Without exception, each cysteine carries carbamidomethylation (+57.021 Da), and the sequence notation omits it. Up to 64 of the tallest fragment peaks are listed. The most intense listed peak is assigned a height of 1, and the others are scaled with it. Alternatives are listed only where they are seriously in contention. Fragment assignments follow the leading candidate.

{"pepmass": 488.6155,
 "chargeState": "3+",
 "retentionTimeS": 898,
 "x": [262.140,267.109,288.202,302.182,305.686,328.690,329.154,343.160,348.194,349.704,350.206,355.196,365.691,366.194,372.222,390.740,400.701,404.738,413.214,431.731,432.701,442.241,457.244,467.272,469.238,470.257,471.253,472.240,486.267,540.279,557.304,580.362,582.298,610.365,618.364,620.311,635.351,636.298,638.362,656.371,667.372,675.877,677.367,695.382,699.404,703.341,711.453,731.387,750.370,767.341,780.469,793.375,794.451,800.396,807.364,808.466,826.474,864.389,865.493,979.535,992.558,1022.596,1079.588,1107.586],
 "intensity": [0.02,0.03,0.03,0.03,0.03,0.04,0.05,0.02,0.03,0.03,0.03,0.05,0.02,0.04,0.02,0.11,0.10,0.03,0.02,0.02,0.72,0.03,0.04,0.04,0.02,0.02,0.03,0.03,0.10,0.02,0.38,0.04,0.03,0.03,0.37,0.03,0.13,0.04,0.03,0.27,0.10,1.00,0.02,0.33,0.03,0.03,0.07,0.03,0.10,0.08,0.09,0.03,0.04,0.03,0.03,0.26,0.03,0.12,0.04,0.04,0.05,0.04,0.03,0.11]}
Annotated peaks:
- 372.222: y3 +QPK
- 486.267: y4 +N
- 557.304: y5 +A
- 656.371: y6 +V
- 328.690: y6^2+
- 826.474: y8 +GI
- 1022.596: y10 +PV
- 618.364: y12^2+ +GR
- 675.877: y13^2+ +D
- 442.241: b4
- 638.362: b6 +PV
- 695.382: b7 +G
- 348.194: b7^2+
- 808.466: b8 +I
- 404.738: b8^2+
- 355.196: y3-17
- 469.238: y4-17
- 540.279: y5-17
- 677.367: b7-18
- 610.365: a6
- 780.469: a8
- 329.154: int DGR
- 413.214: int VANQ
Peptide matches:
#1 IDGRPVGIVANQPK - very high
Modified residues: none | Calculated mass: 1462.8256 Da | Explained intensity: 56% | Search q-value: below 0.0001 | Neutral mass: 1462.825 Da | Order not fixed by the main ion series: G3-R4, P5-V6, Q12-K14

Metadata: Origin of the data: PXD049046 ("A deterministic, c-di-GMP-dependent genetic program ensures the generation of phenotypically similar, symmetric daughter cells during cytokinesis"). Taxonomy: Myxococcus xanthus. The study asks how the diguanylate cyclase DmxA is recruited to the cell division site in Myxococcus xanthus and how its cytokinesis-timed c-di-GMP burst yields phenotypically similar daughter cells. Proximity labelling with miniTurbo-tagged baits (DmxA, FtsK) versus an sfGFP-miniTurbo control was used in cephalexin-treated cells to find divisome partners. Sample conditions: material: cells; treatment: biotin 100 µM and cephalexin 35 µg/ml; time: 4 h; medium: 1% CTT liquid medium; extract: streptavidin enrichment of biotinylated proteins, on-bead tryptic digest. The digestion used trypsin. The mass spectrometer used was Orbitrap Exploris 480, with HCD as the fragmentation method.